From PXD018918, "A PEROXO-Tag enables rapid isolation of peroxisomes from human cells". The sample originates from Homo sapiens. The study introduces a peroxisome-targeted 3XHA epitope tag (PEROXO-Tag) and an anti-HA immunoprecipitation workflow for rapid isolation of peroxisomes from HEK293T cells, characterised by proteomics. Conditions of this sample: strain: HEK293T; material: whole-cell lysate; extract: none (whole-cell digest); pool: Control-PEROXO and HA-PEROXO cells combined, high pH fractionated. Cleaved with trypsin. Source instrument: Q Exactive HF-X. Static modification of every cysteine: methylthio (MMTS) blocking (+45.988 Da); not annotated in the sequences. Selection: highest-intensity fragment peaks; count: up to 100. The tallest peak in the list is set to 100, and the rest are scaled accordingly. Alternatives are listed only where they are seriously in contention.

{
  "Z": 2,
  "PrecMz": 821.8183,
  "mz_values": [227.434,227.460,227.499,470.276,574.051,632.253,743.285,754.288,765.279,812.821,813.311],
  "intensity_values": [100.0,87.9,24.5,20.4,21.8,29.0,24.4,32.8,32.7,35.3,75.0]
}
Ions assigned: {"parent-NH3++": 813.31, "parent-H2O++": 812.82, "y7": 754.29, "y14++": 765.28, "b6": 632.25, "b7-NH3": 743.29}
Ranked matches:
1. ISDSNDQESANCDAK [60%]
Precursor neutral mass: 1641.622 Da